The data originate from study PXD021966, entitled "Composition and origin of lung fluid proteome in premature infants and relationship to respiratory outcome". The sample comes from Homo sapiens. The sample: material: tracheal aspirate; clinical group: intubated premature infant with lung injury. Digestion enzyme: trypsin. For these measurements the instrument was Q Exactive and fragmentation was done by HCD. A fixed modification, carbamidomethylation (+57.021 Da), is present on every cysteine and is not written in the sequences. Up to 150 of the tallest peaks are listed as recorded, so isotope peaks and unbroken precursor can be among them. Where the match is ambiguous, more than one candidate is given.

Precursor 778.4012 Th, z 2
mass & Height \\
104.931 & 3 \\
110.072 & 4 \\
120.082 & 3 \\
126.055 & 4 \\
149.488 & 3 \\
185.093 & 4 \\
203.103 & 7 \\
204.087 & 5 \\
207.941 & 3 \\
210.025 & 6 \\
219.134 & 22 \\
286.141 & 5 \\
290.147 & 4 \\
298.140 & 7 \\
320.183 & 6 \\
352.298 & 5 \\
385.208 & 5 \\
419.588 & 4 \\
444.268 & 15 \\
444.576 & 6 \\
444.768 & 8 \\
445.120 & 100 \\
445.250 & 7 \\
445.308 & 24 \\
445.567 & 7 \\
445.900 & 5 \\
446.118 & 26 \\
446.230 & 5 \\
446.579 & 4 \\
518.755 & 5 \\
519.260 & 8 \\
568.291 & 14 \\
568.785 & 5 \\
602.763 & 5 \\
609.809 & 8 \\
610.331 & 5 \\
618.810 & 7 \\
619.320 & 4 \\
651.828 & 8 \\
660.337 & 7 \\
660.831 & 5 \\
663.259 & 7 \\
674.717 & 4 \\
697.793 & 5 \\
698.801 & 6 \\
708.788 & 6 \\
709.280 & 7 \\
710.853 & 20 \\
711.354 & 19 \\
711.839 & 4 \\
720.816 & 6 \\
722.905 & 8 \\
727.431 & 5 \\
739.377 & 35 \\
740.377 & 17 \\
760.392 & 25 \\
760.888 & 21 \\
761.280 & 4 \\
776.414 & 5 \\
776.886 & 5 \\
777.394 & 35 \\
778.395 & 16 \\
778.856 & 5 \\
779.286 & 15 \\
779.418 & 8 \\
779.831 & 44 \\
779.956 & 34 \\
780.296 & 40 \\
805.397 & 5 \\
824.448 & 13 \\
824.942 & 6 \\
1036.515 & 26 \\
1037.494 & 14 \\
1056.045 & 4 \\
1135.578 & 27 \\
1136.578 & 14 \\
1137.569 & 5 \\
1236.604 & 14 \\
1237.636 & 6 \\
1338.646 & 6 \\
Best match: REPAVGEPAEVTTTV
Assignment confidence: 75%
Precursor neutral mass: 1554.788 Da
Fragment ions: y2+ 219.134 | y3+ 320.183 | b6+ 610.331 | b7+ 739.377 | b10+ 1036.515 | b10++ 518.755 | b11+ 1135.578 | b11++ 568.291 | b12+ 1236.604 | b12++ 618.810 | b12-H2O++ 609.809 | b13-H2O++ 660.337 | b13-NH3++ 660.831 | b14-H2O++ 710.853 | int. VGE 286.141 | int. EPA 298.140 | b14-H2O++ iso1 711.354 | b7+ iso1 740.377 | b11+ iso1 1136.578